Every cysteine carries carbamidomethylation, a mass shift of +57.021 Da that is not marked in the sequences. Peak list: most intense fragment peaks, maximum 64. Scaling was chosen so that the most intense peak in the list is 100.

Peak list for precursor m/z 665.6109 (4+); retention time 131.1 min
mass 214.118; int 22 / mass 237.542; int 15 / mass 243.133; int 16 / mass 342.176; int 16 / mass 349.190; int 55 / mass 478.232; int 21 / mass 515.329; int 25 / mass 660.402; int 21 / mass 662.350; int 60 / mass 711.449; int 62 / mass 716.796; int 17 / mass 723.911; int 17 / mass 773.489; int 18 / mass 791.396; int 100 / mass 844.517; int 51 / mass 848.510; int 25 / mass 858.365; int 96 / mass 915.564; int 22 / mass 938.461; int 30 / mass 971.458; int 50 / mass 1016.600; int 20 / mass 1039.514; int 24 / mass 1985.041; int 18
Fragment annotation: 515.329 (y(4)); 711.449 (y(6)); 848.510 (y(7)); 723.911 (y(12) 2+); 858.365 (b(7)); 971.458 (b(8))
Top candidate: GDDRIWDILEEVIKEHPVLLNR
Confidence: very likely, 90%
Monoisotopic mass: 2658.4129 Da
Error: +0.6 ppm
Intensity explained: 34%
Bond coverage: 6 of 21
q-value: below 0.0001
Species: Streptococcus mutans
Residues the ladder does not order: G1-D7, L9-E10, E11-E15, P17-V18, L19-R22
Probable second peptide in the scan: VNQIGTLTETFEAIEMAK (3+, m/z 665.67): 214.118 (b(2)); 342.176 (b(3)); 349.190 (y(3)); 478.232 (y(4)); 662.350 (y(6)); 791.396 (y(7)); 938.461 (y(8)); 1039.514 (y(9))

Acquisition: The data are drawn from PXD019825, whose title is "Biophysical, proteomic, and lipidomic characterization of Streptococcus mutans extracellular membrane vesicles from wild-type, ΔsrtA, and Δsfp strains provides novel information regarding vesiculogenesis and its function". Species sampled: Streptococcus mutans serotype C. Sample details: material: cytoplasmic membrane; medium: Terleckyj defined medium; genotype: srtA deletion. The proteins had been digested by trypsin. Acquired on Q Exactive HF.